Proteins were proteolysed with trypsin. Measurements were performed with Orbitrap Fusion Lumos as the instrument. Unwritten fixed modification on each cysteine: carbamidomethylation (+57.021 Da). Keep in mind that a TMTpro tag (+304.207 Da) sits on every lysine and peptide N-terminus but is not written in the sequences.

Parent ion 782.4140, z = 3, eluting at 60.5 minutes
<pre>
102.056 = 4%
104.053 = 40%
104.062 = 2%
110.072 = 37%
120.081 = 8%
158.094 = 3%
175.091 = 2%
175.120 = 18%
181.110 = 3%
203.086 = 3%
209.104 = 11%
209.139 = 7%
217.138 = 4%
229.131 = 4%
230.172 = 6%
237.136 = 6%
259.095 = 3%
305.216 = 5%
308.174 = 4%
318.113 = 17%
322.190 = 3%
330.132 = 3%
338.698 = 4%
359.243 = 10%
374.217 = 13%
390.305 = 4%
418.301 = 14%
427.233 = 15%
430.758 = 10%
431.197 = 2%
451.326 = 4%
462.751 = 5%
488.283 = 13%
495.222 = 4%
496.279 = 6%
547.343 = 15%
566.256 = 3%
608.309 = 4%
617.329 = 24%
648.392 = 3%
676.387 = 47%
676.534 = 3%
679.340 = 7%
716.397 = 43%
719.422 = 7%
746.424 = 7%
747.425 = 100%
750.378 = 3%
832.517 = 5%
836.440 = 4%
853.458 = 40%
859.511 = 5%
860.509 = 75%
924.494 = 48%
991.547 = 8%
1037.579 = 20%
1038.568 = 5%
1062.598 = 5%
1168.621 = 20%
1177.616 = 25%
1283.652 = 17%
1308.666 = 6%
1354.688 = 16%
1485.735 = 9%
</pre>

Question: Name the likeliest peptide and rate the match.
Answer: LEEALMADMLAHVEELAR, probability 0.99

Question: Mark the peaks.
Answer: 175.120 (y1), 359.243 (y3), 488.283 (y4), 617.329 (y5), 716.397 (y6), 853.458 (y7), 427.233 (y7^2), 924.494 (y8), 462.751 (y8^2), 1037.579 (y9), 1168.621 (y10), 1283.652 (y11), 1354.688 (y12), 1485.735 (y13), 418.301 (b1), 547.343 (b2), 676.387 (b3), 747.425 (b4), 860.509 (b5), 991.547 (b6), 1062.598 (b7), 1177.616 (b8), 1308.666 (b9), 158.094 (y1-17), 229.131 (y2-17), 390.305 (a1), 648.392 (a3), 832.517 (a5), 175.091 (int MA-28), 181.110 (int AH-28), 203.086 (int MA), 209.104 (int AH), 209.139 (int HV-28), 237.136 (int HV), 259.095 (int EE), 308.174 (int AHV), 318.113 (int MAD), 322.190 (int LAH), 330.132 (int EEA), 431.197 (int LMAD), 495.222 (int HVEE), 102.056 (imm(E)), 104.053 (imm(M)), 110.072 (imm(H)), 305.216 (tag ion)

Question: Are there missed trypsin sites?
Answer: No missed cleavages.